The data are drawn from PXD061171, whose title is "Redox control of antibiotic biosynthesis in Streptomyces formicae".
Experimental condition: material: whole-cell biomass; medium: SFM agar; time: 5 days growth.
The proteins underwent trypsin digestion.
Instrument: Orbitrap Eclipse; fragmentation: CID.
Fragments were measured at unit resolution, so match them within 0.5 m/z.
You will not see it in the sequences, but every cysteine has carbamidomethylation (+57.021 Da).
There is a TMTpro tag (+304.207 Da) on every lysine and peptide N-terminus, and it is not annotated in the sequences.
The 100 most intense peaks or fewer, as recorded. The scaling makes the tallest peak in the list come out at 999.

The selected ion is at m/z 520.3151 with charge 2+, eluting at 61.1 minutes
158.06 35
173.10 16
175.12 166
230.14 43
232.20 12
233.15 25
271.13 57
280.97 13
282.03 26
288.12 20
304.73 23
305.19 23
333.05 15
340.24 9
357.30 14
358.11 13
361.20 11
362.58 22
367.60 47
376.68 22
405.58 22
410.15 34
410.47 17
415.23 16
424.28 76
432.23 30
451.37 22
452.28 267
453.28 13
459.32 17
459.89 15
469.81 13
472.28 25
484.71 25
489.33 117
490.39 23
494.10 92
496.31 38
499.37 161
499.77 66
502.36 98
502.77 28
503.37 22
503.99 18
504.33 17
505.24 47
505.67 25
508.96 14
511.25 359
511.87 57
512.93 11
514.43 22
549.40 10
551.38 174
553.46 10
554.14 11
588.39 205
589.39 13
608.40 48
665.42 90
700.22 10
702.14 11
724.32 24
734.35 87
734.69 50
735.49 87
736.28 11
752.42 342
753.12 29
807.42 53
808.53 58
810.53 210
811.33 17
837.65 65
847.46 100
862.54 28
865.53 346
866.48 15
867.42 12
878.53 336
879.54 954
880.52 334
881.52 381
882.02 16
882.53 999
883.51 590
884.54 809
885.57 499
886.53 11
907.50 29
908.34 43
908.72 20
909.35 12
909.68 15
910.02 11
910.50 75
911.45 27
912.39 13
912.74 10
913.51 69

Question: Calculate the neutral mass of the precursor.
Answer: 1038.616 Da, obtained as 2 × (m/z − 1.00728).

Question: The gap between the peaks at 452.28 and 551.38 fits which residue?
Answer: The match is valine (V): gap 99.10, residue mass 99.07.

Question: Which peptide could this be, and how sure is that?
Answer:
1. FVGGSLR, probability 0.99

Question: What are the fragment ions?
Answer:
m/z 158.06: y1-NH3
m/z 175.12: y1
m/z 271.13: y2-NH3
m/z 288.12: y2
m/z 424.28: a1
m/z 432.23: y4
m/z 452.28: b1
m/z 453.28: b1 13C
m/z 472.28: y5-NH3
m/z 489.33: y5
m/z 490.39: y5 13C
m/z 511.25: parent-H2O^2
m/z 551.38: b2
m/z 588.39: y6
m/z 589.39: y6 13C
m/z 608.40: b3
m/z 665.42: b4
m/z 734.35: b5-H2O
m/z 752.42: b5
m/z 847.46: b6-H2O
m/z 865.53: b6
m/z 866.48: b6 13C

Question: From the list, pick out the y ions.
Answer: y1, y2, y4, y5 and y6.

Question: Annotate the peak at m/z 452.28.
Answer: The annotation at m/z 452.28 is b1, which stands for the first residue (F), charge 1+.

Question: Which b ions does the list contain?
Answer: b1, b2, b3, b4, b5 and b6.